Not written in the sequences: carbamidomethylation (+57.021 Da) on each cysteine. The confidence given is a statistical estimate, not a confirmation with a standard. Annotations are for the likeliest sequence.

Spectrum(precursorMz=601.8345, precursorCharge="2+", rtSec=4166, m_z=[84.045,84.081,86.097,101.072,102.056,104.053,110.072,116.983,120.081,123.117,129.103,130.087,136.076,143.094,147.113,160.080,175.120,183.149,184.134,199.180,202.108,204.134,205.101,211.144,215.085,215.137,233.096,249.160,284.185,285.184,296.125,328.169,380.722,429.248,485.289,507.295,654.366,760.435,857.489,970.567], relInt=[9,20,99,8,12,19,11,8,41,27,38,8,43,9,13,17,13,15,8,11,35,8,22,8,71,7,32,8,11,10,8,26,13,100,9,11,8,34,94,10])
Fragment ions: 147.11 [y1 +K] | 204.13 [y2 +G] | 760.44 [y7] | 380.72 [y7^2+] | 857.49 [y8 +P] | 429.25 [y8^2+] | 970.57 [y9 +L] | 233.10 [b2 +MT] | 129.10 [y1-H2O] | 130.09 [y1-NH3] | 215.09 [b2-H2O] | 328.17 [b3-H2O] | 205.10 [a2] | 183.15 [int. LP-CO] | 211.14 [int. LP] | 215.14 [int. TL] | 507.30 [int. PPQLA] | 654.37 [int. PPQLAF] | 84.05 [imm. Q-NH3] | 84.08 [imm. K-NH3] | 86.10 [imm. L/I] | 101.07 [imm. Q] | 104.05 [imm. M] | 120.08 [imm. F]
Leading candidate: MTLPPQLAFGK
Est. probability: 0.99
Next best: none in contention
Elemental formula: C56H91N13O14S; Precursor error: +1.3 ppm; Explained intensity: 75%; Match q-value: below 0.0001; Species: Ectocarpus siliculosus; Precursor neutral mass: 1201.654 Da; Residues the ladder does not order: M1-T2, P5-F9

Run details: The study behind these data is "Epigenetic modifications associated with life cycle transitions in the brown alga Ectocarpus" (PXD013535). The analysed material came from Ectocarpus siliculosus. Experimental condition: strain: Ec32; material: histones from isolated nuclei; extract: acid-extracted histones, SDS-PAGE gel band, protease digest. Proteins were cut into peptides with trypsin. Mass spectrometer: Q Exactive HF-X. Fragmentation method: HCD.